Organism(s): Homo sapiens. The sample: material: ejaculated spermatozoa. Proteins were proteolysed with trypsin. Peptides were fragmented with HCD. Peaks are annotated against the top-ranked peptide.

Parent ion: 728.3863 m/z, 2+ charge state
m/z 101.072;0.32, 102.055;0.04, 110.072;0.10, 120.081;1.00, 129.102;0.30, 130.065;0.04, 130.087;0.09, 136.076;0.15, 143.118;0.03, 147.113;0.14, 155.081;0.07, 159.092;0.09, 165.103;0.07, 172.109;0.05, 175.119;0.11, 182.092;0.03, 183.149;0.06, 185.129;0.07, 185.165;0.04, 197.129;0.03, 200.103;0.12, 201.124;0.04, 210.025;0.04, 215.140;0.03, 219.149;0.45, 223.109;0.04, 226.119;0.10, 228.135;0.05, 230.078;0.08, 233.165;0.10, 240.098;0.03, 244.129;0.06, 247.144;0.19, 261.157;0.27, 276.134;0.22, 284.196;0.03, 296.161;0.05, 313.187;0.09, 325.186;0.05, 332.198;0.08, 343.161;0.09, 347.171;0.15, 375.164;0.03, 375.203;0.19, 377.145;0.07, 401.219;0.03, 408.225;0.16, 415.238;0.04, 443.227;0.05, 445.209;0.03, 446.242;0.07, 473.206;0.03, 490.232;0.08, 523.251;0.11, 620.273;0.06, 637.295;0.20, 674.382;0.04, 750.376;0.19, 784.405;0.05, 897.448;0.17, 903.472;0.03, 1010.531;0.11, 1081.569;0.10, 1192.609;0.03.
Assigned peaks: 147.113 (y1), 261.157 (y2), 408.225 (y3), 523.251 (y4), 637.295 (y5), 750.376 (y6), 897.448 (y7), 1010.531 (y8), 1081.569 (y9), 247.144 (b2), 375.203 (b3), 446.242 (b4), 129.102 (y1-H2O), 130.087 (y1-NH3), 244.129 (y2-NH3), 620.273 (y5-NH3), 1192.609 (y10-NH3), 219.149 (a2), 172.109 (internal QA-CO), 185.129 (internal AL), 200.103 (internal QA), 228.135 (internal LN), 230.078 (internal ND), 276.134 (internal FQ), 313.187 (internal QAL), 332.198 (internal ALF), 343.161 (internal LND), 347.171 (internal FQA), 377.145 (internal NDF), 490.232 (internal FLND), 101.072 (Q immonium), 120.081 (F immonium)
Best match: VFQALFLNDFNK
How sure: 99%
Not ruled out: none
Molecular formula: C70H102N16O18
Monoisotopic mass: 1454.7558 Da
Precursor mass error: +1.5 ppm
From protein: SET domain-containing protein 9 (SETD9, Q8NE22)
Residues: 59-70
Protein's organism: Homo sapiens
Measured neutral mass: 1454.758 Da
Order taken from the database: V1-F2